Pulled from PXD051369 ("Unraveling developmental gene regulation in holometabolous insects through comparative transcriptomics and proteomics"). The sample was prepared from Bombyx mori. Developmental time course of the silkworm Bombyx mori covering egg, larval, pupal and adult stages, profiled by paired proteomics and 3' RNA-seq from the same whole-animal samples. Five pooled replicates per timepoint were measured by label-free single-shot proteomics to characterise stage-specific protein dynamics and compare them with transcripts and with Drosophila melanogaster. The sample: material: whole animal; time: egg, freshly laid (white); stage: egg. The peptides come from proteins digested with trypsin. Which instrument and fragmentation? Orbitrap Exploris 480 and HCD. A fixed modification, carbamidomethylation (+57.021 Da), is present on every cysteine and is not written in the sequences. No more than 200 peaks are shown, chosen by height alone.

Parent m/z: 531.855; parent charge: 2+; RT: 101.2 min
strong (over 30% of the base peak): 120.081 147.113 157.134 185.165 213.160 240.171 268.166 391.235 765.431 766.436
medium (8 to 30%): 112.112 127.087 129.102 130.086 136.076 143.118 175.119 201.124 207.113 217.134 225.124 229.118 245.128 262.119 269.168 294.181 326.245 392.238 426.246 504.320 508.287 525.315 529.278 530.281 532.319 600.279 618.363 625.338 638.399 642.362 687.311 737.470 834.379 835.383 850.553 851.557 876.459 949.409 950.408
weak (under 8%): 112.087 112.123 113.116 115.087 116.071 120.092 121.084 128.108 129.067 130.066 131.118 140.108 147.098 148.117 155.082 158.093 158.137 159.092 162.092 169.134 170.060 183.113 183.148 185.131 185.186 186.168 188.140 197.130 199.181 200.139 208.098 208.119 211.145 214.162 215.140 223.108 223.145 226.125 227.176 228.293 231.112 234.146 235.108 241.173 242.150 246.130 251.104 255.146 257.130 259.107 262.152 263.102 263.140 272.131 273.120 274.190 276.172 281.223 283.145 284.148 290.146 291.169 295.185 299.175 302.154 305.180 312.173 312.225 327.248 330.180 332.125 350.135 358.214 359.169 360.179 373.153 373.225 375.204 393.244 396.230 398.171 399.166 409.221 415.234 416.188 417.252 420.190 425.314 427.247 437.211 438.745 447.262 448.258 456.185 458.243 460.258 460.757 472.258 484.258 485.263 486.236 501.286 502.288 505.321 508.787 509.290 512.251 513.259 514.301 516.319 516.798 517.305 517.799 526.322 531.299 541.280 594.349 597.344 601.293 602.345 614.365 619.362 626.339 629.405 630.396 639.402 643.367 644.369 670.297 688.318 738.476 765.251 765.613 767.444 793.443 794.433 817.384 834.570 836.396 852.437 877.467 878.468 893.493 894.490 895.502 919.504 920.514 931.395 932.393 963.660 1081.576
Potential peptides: {"VLLVLVPGPR": "99%"}
Modified residues: none | Elemental formula: C51H91N13O11 | Cleavages seen: 6 of 9 | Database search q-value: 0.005 | Neutral mass: 1061.695 Da
Fragment annotation:
- 175.119: y1
- 426.246: y4
- 525.315: y5
- 638.399: y6
- 737.470: y7
- 850.553: y8
- 213.160: b2
- 326.245: b3
- 425.314: b4
- 158.093: y1-NH3
- 255.146: y2-NH3
- 409.221: y4-NH3
- 508.287: y5-NH3
- 185.165: a2
- 112.087: immonium R-NH3
- 186.168: a2 13C
- 214.162: b2 13C
- 327.248: b3 13C
- 427.247: y4 13C
- 509.290: y5-NH3 13C
- 526.322: y5 13C
- 639.402: y6 13C
- 738.476: y7 13C
- 851.557: y8 13C
Another precursor seems to contribute: IDFSYFDR, 2+, precursor 531.75. Ions: b2 229.118, y2 290.146, y3 437.211, y4 600.279, y5 687.311, y6 834.379, y7 949.409